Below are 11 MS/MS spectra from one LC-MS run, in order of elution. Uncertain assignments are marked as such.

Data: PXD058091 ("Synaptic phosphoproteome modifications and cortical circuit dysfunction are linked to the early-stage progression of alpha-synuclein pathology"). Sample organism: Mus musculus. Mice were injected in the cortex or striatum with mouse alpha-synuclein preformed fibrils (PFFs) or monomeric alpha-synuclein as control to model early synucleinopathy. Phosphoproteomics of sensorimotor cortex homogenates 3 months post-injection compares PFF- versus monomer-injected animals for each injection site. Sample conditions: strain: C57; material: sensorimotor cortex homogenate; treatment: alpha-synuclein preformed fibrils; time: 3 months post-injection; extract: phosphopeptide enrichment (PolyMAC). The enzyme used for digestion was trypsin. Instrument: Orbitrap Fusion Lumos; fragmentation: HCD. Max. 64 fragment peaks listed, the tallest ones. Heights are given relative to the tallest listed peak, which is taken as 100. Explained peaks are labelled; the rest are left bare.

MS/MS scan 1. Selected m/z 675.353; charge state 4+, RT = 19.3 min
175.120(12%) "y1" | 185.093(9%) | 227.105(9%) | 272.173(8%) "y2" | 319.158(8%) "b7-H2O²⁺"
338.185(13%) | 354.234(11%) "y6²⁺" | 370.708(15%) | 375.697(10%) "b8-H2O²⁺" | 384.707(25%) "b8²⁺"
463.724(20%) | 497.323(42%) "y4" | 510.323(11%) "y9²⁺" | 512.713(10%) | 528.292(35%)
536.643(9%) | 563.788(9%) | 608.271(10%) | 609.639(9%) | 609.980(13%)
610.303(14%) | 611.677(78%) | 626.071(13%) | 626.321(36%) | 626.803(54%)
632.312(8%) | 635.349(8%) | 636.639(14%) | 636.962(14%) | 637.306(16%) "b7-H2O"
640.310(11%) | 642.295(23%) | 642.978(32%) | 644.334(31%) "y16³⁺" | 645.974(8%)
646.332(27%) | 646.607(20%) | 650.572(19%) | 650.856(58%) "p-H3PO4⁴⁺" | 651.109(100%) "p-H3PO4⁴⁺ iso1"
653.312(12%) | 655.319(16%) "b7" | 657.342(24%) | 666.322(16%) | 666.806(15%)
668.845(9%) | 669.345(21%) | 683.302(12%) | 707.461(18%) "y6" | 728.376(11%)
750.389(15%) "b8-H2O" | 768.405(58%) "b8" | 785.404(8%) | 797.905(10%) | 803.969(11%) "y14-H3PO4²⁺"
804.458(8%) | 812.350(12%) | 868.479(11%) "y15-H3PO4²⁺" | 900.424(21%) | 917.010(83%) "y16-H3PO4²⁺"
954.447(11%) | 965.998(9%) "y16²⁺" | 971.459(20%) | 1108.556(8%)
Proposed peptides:
1. KGGHSSTLPES(+79.97)FENKPSKPIPKPR (prob. 85%)

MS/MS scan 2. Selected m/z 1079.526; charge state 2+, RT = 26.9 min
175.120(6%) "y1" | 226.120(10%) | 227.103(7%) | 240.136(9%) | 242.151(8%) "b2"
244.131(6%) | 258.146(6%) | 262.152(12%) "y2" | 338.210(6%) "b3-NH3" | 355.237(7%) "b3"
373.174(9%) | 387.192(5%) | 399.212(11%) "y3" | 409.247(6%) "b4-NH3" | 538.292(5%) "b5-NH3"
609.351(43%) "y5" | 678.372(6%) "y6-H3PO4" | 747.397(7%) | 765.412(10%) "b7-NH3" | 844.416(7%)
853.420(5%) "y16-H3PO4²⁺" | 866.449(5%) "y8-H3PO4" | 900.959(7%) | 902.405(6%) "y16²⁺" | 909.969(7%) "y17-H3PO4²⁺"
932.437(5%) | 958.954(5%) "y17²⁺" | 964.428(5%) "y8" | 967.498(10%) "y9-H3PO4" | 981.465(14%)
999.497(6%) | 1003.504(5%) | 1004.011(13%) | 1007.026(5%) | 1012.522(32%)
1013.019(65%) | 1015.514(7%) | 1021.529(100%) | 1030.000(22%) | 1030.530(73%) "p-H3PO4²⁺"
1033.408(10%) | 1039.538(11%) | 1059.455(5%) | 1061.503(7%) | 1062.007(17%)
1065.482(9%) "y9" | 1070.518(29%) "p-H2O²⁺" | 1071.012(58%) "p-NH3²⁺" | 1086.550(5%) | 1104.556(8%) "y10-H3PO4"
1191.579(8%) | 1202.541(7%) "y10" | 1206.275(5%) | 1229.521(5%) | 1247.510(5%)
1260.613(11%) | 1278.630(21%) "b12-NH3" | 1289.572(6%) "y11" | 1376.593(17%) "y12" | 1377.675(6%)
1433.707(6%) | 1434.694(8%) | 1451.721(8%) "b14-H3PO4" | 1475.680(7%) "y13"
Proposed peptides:
1. QLLAEQVSSHTTSS(+79.97)PLHSR (prob. 98%)

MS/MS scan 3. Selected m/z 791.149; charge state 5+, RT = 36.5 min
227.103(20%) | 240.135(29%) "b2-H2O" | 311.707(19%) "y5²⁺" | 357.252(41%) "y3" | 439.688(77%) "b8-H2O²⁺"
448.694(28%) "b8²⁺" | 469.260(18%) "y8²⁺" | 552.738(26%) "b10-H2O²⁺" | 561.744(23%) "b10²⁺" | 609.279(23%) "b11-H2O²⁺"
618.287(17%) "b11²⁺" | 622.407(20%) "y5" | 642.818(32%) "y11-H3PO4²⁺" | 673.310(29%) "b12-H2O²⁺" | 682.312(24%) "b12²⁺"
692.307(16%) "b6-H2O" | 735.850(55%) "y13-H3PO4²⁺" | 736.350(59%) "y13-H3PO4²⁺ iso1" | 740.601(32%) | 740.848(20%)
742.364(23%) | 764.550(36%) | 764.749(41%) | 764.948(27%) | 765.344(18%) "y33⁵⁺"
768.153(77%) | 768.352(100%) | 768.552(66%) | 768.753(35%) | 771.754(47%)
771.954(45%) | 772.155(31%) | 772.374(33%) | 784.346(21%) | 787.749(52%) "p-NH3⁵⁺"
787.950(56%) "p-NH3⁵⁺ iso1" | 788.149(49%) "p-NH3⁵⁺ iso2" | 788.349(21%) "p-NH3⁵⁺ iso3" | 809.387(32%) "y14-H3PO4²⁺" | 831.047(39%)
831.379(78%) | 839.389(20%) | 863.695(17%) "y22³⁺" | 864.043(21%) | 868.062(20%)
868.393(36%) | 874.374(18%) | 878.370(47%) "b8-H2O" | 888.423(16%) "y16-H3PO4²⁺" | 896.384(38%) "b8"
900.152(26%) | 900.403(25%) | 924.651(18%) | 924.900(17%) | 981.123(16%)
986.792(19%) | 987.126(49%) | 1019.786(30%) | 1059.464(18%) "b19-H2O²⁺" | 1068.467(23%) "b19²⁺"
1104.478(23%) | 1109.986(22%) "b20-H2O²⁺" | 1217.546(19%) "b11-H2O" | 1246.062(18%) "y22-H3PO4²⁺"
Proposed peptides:
1. EKEDAHADPEIQPMKEDDGTFGEYS(+79.97)DAEDHKPLK (prob. 90%)

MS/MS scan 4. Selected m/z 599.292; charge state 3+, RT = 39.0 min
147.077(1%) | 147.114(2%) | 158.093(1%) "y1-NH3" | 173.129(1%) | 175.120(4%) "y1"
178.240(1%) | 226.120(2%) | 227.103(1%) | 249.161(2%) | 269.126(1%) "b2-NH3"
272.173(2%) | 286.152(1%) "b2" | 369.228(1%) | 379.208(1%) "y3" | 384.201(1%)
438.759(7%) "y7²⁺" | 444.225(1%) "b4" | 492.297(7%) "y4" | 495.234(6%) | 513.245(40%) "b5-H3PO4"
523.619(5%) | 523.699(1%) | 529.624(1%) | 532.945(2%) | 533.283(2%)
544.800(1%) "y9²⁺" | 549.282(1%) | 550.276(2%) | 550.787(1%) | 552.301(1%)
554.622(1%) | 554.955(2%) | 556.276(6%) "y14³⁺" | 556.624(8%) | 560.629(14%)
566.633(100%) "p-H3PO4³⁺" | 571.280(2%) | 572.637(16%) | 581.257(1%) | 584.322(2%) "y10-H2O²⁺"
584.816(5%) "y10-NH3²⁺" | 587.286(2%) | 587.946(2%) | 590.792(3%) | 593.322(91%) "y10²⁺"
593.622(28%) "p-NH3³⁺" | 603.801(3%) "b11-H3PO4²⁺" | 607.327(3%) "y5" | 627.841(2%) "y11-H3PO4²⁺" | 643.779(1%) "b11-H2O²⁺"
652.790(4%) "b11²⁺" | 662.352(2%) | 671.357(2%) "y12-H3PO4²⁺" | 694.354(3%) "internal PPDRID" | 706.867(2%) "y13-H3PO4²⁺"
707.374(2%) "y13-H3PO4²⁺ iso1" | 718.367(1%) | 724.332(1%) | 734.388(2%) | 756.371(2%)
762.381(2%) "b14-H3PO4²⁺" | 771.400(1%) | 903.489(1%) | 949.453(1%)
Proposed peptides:
1. ERASS(+79.97)PPDRIDIFGR (prob. 99%)

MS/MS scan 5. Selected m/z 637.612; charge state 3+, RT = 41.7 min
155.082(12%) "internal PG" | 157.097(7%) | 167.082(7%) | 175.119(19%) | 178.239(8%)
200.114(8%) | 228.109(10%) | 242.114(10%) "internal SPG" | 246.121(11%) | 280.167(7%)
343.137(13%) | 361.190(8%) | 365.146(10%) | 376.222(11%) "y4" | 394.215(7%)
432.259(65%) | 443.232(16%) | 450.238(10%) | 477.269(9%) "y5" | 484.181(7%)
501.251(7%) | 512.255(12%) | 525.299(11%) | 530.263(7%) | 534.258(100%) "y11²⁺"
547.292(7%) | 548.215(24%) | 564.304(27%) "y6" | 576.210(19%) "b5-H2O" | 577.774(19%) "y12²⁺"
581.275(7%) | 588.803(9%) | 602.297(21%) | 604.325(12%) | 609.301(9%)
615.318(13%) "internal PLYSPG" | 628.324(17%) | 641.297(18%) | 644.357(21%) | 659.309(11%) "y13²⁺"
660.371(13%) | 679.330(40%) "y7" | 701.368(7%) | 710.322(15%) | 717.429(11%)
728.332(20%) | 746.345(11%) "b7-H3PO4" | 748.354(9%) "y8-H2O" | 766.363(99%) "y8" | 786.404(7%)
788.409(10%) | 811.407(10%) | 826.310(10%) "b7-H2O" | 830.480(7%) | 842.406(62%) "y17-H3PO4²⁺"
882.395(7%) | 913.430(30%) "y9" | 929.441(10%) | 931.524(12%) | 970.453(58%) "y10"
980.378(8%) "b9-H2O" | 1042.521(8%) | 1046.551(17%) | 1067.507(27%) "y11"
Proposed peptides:
1. ESS(+79.97)PLYSPGFSDSTSAAK (prob. 75%)
2. ES(+79.97)SPLYSPGFSDSTSAAK (prob. 20%)

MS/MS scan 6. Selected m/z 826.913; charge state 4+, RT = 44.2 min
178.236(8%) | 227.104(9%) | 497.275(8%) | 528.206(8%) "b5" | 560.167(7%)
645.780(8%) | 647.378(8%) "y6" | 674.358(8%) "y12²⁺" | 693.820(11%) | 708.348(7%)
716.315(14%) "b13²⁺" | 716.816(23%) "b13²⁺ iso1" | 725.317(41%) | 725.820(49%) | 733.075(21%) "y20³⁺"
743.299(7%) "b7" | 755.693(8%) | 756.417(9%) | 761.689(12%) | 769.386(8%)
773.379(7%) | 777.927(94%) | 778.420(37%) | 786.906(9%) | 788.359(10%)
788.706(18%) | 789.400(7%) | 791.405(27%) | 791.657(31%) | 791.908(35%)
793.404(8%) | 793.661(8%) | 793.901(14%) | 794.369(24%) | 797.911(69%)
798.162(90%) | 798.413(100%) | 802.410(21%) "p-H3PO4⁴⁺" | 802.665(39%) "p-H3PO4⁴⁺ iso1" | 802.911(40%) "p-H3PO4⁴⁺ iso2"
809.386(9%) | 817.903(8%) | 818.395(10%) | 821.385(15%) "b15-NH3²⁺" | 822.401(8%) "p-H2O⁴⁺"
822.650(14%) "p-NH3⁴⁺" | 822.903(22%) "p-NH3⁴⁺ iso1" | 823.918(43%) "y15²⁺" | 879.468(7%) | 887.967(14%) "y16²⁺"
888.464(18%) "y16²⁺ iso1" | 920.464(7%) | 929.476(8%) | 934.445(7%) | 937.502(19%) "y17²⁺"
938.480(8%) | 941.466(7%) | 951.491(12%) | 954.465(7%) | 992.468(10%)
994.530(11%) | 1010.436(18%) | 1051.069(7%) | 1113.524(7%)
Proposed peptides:
1. TSSDHTNPTS(+79.97)PLLVKPSDLSEENKINSSVK (prob. 70%)
2. TSSDHTNPT(+79.97)SPLLVKPSDLSEENKINSSVK (prob. 15%)

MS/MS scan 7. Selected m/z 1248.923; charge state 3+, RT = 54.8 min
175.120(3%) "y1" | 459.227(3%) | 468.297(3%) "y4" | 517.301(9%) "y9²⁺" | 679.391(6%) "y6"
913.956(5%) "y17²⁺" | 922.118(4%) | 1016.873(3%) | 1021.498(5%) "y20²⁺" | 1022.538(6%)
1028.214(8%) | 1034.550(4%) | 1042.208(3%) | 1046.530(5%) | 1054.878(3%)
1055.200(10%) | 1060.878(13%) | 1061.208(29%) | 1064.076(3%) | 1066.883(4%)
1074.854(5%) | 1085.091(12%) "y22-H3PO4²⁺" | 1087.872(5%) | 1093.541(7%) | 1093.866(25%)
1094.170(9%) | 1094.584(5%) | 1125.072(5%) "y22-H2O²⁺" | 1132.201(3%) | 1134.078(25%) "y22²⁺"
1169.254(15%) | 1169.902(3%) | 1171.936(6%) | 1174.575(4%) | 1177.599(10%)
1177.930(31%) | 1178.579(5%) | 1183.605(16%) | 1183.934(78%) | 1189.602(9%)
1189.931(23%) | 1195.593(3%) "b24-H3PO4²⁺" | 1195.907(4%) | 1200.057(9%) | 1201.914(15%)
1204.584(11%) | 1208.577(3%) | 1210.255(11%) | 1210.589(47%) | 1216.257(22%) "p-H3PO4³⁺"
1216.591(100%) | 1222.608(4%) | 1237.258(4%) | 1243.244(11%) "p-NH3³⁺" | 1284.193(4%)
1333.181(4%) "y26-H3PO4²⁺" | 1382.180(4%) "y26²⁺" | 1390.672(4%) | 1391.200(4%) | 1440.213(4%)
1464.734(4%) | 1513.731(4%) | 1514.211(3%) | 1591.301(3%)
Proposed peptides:
1. GMYDGPVFDLTTT(+79.97)PKGGTPAGSTRGS(+79.97)PTRPNPPVR (prob. 55%)
2. GMYDGPVFDLT(+79.97)TTPKGGTPAGSTRGS(+79.97)PTRPNPPVR (prob. 10%)
3. GMYDGPVFDLTTT(+79.97)PKGGTPAGS(+79.97)TRGSPTRPNPPVR (prob. 10%)
4. GMYDGPVFDLTT(+79.97)TPKGGTPAGSTRGS(+79.97)PTRPNPPVR (prob. 5%)

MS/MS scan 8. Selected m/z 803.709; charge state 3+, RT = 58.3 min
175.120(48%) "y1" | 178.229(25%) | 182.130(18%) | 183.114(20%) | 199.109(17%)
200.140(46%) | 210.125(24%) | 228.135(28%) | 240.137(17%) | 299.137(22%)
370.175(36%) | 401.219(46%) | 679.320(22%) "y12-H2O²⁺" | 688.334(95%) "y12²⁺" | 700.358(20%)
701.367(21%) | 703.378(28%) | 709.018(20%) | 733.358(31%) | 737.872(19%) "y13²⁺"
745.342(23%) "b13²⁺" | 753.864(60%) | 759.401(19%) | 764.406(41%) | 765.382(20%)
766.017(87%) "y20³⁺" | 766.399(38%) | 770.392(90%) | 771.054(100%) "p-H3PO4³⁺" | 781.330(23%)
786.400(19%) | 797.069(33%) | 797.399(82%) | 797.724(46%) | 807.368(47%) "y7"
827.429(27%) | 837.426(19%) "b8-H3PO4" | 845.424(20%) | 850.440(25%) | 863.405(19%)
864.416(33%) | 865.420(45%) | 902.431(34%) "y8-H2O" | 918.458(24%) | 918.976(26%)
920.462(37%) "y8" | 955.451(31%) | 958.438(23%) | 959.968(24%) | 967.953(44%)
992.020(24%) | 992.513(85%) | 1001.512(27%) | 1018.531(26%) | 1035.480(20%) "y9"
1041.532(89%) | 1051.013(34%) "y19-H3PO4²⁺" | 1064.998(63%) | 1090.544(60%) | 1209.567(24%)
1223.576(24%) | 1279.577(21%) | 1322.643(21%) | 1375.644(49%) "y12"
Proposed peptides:
1. LPS(+79.97)SDNLQVPDKDLGTMDVER (prob. 50%)
2. LPSS(+79.97)DNLQVPDKDLGTMDVER (prob. 40%)

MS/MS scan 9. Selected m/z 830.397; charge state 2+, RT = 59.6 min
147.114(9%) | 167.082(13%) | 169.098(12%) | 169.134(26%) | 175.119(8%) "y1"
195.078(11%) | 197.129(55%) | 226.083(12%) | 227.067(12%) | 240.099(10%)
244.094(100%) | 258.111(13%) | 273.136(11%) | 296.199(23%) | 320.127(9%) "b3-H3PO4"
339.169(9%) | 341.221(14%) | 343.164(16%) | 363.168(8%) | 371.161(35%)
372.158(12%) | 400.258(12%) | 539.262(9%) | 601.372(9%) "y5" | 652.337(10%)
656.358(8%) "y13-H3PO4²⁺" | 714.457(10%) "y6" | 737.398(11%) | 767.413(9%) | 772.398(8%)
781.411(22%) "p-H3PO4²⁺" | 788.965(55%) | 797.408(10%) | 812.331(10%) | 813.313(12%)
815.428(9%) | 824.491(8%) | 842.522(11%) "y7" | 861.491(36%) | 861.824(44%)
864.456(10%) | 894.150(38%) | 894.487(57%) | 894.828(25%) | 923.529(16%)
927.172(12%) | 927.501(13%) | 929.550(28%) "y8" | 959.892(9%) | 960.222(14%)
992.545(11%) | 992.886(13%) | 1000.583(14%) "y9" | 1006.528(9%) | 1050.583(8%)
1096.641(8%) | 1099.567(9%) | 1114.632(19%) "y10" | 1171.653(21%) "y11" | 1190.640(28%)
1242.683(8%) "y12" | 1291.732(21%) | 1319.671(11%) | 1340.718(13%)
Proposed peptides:
1. SYS(+79.97)AGNASQLELLAR (prob. 60%)
2. S(+79.97)YSAGNASQLELLAR (prob. 40%)

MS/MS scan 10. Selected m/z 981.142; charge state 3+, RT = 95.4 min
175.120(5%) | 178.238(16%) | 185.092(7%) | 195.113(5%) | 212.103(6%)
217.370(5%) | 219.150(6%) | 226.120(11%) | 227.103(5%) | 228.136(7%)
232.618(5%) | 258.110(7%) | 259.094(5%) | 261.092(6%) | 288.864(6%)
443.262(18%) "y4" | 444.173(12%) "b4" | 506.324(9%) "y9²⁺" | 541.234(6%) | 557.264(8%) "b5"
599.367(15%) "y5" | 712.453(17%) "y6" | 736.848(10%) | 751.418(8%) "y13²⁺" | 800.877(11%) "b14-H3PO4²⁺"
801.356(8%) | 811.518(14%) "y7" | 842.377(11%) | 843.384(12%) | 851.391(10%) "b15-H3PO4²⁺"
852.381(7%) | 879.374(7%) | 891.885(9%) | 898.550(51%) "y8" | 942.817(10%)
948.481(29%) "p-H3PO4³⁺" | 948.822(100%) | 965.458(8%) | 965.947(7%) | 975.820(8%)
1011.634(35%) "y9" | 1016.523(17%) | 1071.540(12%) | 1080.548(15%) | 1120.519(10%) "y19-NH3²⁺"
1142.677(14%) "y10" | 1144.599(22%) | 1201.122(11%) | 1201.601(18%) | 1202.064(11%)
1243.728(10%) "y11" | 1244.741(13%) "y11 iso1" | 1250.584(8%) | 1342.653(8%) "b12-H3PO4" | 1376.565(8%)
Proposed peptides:
1. ADEQLKQS(+79.97)LSEMEETMLSVLRPAQK (prob. 50%)
2. ADEQLKQSLS(+79.97)EMEETMLSVLRPAQK (prob. 40%)

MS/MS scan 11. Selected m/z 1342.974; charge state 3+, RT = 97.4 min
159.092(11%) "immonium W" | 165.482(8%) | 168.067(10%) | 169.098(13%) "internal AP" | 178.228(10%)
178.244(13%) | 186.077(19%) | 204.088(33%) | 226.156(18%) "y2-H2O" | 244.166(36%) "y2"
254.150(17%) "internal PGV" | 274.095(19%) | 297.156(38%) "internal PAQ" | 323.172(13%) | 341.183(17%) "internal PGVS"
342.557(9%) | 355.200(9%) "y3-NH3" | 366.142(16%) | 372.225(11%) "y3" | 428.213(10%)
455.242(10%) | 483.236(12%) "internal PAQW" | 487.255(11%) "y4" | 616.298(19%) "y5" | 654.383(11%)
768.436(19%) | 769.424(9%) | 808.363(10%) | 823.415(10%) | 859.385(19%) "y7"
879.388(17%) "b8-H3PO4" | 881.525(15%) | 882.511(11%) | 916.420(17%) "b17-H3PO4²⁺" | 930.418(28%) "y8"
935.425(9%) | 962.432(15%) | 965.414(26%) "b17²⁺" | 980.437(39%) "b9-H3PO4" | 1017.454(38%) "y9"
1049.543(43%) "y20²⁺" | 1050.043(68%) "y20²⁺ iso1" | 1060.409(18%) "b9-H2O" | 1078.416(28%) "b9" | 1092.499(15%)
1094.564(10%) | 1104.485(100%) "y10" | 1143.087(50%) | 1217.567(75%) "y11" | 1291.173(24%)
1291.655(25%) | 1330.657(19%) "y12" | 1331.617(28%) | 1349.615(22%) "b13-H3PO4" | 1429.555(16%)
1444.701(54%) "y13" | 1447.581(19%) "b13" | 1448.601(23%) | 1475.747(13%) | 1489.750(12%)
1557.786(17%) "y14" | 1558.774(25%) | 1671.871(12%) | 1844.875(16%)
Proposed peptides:
1. TES(+79.97)IEEHATPNSAPAQWPGVSSLINLLSSAQDEDQPK (prob. 55%)
2. T(+79.97)ESIEEHATPNSAPAQWPGVSSLINLLSSAQDEDQPK (prob. 30%)